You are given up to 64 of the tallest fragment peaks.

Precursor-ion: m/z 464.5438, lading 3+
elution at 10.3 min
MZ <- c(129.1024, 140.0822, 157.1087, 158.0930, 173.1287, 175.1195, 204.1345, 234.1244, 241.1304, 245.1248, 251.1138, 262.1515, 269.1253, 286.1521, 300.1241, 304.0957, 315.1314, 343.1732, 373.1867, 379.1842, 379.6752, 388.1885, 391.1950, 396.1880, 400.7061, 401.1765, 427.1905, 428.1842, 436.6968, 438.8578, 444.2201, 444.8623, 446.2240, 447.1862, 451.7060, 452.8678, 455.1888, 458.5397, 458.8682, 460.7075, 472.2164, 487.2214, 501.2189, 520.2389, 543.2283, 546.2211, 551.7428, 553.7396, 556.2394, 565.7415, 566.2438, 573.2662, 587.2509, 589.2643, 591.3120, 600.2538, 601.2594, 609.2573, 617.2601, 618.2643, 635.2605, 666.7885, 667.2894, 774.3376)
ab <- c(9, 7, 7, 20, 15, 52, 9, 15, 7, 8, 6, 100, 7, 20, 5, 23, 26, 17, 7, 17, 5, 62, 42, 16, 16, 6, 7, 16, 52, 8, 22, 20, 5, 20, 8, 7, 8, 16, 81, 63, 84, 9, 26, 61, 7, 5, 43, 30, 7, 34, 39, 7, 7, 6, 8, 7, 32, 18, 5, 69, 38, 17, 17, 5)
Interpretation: REGEERDEESR
Posterior probability: 99%
Mods: none
Bonds covered: 10 of 10
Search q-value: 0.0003
From protein: Filensin (BFSP1, Q12934)
Residues: 560-570
Observed mass: 1390.610 Da
Stretches of unproven order: none
Ion assignments:
- y2, 262.1515
- b4, 472.2164
- prec-NH3 3+, 458.8682
- y10 2+, 618.2643
- y7 2+, 460.7075
- y4, 520.2389
- b7 2+, 436.6968
- y1, 175.1195
- y3, 391.1950
- b9 2+ 13C, 566.2438
- y5, 635.2605
- b9 2+, 565.7415
- b5, 601.2594
- y9 2+, 553.7396
- b8 2+, 501.2189
- a4, 444.2201
- y1-NH3, 158.0930
- b2, 286.1521
- b10 2+, 609.2573
- b6 2+, 379.1842
- b3, 343.1732
- y6 2+, 396.1880
- prec-H2O 3+, 458.5397
- b7-NH3 2+, 428.1842
- y7-H2O 2+, 451.7060
- y2-NH3, 245.1248
- b4-NH3, 455.1888
- b2-NH3, 269.1253
- y3-H2O, 373.1867
- b10-H2O 2+, 600.2538
- a5, 573.2662
- y1-H2O, 157.1087
- internal ERD, 401.1765
- y5-H2O, 617.2601
- y6-NH3, 774.3376

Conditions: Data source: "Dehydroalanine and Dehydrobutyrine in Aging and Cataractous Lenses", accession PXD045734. The sample under study is from Homo sapiens. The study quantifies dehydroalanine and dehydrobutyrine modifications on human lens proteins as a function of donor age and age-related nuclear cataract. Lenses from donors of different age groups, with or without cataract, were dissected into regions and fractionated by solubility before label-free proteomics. The sample: material: lens fiber cells; extract: urea-insoluble fraction. The protease here was trypsin. Spectra were recorded on Q Exactive using HCD fragmentation.